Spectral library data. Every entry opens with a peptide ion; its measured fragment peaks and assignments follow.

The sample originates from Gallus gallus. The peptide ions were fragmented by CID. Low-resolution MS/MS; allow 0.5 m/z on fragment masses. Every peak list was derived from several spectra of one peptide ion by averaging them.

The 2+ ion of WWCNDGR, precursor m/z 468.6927
159.1	3	?
170.1	2	?
214.1	11	y2-H2O
215.2	1	?
232.1	14	y2
233.2	1	?
328.2	1	?
345.2	10	a2
346.3	2	?
347.3	2	?
356.2	7	?
357.2	1	?
373.1	24	b2
374.2	4	b2 isotope
380.7	1	?
394.9	15	?
395.9	7	?
401.6	2	?
413.9	3	?
446.5	2	?
451.6	8	?
452.2	2	?
460.4	100	?
461.3	8	?
564.3	77	y5
565.3	13	y5 isotope
688.2	6	b5-NH3
689.2	2	b5-NH3 isotope
705.2	7	b5
706.2	2	b5 isotope
750.3	9	y6
751.4	3	y6 isotope
788.3	4	?
789.5	2	?
790.4	19	?
791.4	6	?
805.4	2	?
ID confidence: firm, 99%

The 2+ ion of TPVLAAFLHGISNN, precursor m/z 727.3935
298.3	2	b3
300.1	2	?
316.2	3	y3-H2O
317.2	7	y3-NH3
334.2	17	y3
411.2	3	b4
482.3	4	b5
504.3	4	y5
511.5	2	?
535.3	4	b6-H2O
553.5	5	b6
560.9	4	?
596.0	3	?
604.4	3	?
624.4	3	y6-NH3
628.5	3	y12(2+)
638.4	2	?
641.4	8	y6
642.5	2	y6 isotope
652.3	7	?
652.8	7	?
661.6	12	b13(2+)
662.3	3	?
663.8	4	?
668.5	3	?
677.1	2	?
682.4	3	b7-H2O
697.1	3	?
700.4	7	b7
701.5	3	b7 isotope
705.0	4	?
709.7	26	?
710.4	13	?
710.9	3	?
718.5	6	parent-H2O(2+)
719.6	2	?
754.6	7	y7
775.6	2	?
795.5	2	b8-H2O
813.4	4	b8
884.5	2	?
888.8	5	?
901.5	10	y8
902.5	3	y8 isotope
922.4	2	?
923.5	3	?
950.4	7	b9
951.5	2	b9 isotope
972.5	10	y9
973.4	4	y9 isotope
1007.3	2	?
1019.4	2	?
1026.7	2	?
1043.6	10	y10
1044.4	3	y10 isotope
1120.5	100	b11
1121.6	30	b11 isotope
1156.5	4	y11
1157.7	2	y11 isotope
1189.7	3	b12-H2O
1207.5	8	?
1208.7	2	?
1321.6	2	b13
1322.4	2	b13 isotope
ID confidence: firm, 99%

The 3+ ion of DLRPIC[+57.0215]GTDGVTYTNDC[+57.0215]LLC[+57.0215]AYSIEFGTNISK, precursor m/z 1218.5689
619.4	26	y6
766.4	54	y7
895.4	98	y8
896.4	39	y8 isotope
1008.5	37	y9
1026.7	22	b18(2+)
1028.5	20	b9
1074.3	37	?
1074.8	23	?
1083.3	62	b19(2+)
1084.1	19	?
1095.5	100	y10
1096.5	48	y10 isotope
1103.7	18	y19(2+)
1154.3	21	?
1163.2	36	b20(2+)
1164.0	19	?
1184.6	57	b11
1185.6	44	b11 isotope
1189.9	34	?
1190.6	20	?
1198.7	52	b21(2+)
1199.6	24	?
1258.5	52	y11
1259.6	25	y11 isotope
1271.3	41	?
1272.0	26	?
1280.3	67	b22(2+)
1281.1	31	?
1285.6	22	b12
1314.1	24	y23(2+)
1315.1	25	?
1323.8	24	b23(2+)
1324.6	19	?
1329.6	34	y12
1330.6	23	y12 isotope
1371.3	48	y24(2+)
1372.1	30	?
1380.4	49	b24(2+)
1381.1	31	?
1435.8	26	b25-H2O(2+)
1436.7	18	?
1444.8	58	b25(2+)
1445.6	41	?
1448.6	24	b13
1449.6	19	b13 isotope
1489.6	77	y13
1490.6	49	y13 isotope
1509.3	18	b26-H2O(2+)
1509.7	22	?
1518.3	42	b26(2+)
1519.2	30	?
1546.9	18	b27(2+)
1597.2	21	b28(2+)
1598.3	19	?
1602.6	24	y14
1603.7	17	y14 isotope
1635.5	24	y29(2+)
1654.9	17	?
1702.0	19	?
1703.1	19	?
1711.0	59	b30(2+)
1711.9	46	?
1754.9	19	?
ID confidence: firm, 99%

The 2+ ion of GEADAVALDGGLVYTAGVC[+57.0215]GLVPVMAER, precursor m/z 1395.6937
506.3	5	y4
702.4	100	y6
703.4	18	y6 isotope
727.3	2	b8
801.5	22	y7
802.5	5	y7 isotope
842.3	5	b9
914.5	2	y8
971.5	13	y9
972.6	4	y9 isotope
1041.5	3	a12
1051.4	4	b12-H2O
1069.4	7	b12
1070.4	2	b12 isotope
1131.5	39	y10
1132.6	14	y10 isotope
1133.6	3	?
1150.4	8	b13-H2O
1151.5	3	b13-H2O isotope
1168.4	17	b13
1169.5	5	b13 isotope
1230.6	7	y11
1231.7	3	y11 isotope
1287.6	40	y12
1288.6	14	y12 isotope
1313.5	4	b14-H2O
1331.5	12	b14
1332.5	4	b14 isotope
1358.6	19	y13
1359.7	8	y13 isotope
1378.3	4	?
1432.5	3	b15
1459.7	31	y14
1460.7	13	y14 isotope
1467.6	2	?
1485.5	7	?
1486.5	3	?
1503.5	9	b16
1504.6	4	b16 isotope
1546.6	2	?
1560.5	3	b17
1604.7	2	y15-H2O
1622.8	55	y15
1623.8	28	y15 isotope
1624.8	6	?
1641.6	7	?
1642.7	4	?
1659.6	16	b18
1660.7	8	b18 isotope
1721.8	20	y16
1722.9	11	y16 isotope
1801.7	3	b19-H2O
1819.6	6	b19
1820.8	4	?
1834.9	4	y17
1836.0	2	y17 isotope
1892.0	4	y18
1893.1	2	y18 isotope
1949.1	20	y19
1950.1	13	y19 isotope
1971.9	5	b21-H2O
1972.9	4	b21-H2O isotope
1989.9	15	b21
1990.9	10	b21 isotope
ID confidence: firm, 99%

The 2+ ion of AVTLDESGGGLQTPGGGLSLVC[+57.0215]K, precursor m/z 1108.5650
406.3	3	?
519.4	2	?
606.4	7	?
776.5	3	y7
812.4	2	b9-H2O
830.4	2	b9
833.5	3	y8
869.4	2	b10-H2O
887.4	3	b10
890.5	4	y9
964.3	3	?
969.5	3	y10-H2O
972.8	2	?
982.4	8	b11-H2O
983.5	2	b11-H2O isotope
987.5	100	y10
988.5	25	y10 isotope
1000.4	13	b11
1001.4	4	b11 isotope
1014.8	2	?
1023.7	6	?
1088.5	44	y11
1089.5	13	y11 isotope
1090.8	15	?
1091.6	6	?
1128.5	3	b12
1193.5	6	?
1194.5	3	?
1198.6	4	y12-H2O
1199.6	9	y12-NH3
1200.6	3	y12-NH3 isotope
1211.5	23	b13-H2O
1212.5	9	?
1216.6	13	y12
1217.6	4	y12 isotope
1229.5	45	b13
1230.5	14	b13 isotope
1308.5	2	b14-H2O
1329.6	5	y13
1330.7	2	y13 isotope
1386.6	6	y14
1387.7	3	y14 isotope
1440.5	2	b16
1443.7	6	y15
1444.7	2	y15 isotope
1500.7	9	y16
1501.7	4	y16 isotope
1587.7	6	y17
1588.8	3	y17 isotope
1592.7	3	b18-H2O
1610.6	7	b18
1611.7	3	b18 isotope
1697.7	3	b19
1698.7	2	?
1716.8	3	y18
1792.8	4	b20-H2O
1793.9	2	?
1810.8	6	b20
1811.8	4	b20 isotope
1831.8	2	y19
1891.9	5	b21-H2O
1892.9	4	?
1909.9	12	b21
1910.9	7	b21 isotope
ID confidence: firm, 99%

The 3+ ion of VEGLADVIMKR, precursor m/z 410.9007
183.0	1	?
201.1	8	a2
229.0	12	b2
230.1	1	?
323.9	8	y5(2+)
399.2	1	?
402.7	1	?
473.4	1	?
502.0	100	y9(2+)
502.9	7	?
557.5	6	y10-H2O(2+)
566.5	18	y10(2+)
567.4	2	?
585.2	2	b6
ID confidence: firm, 99%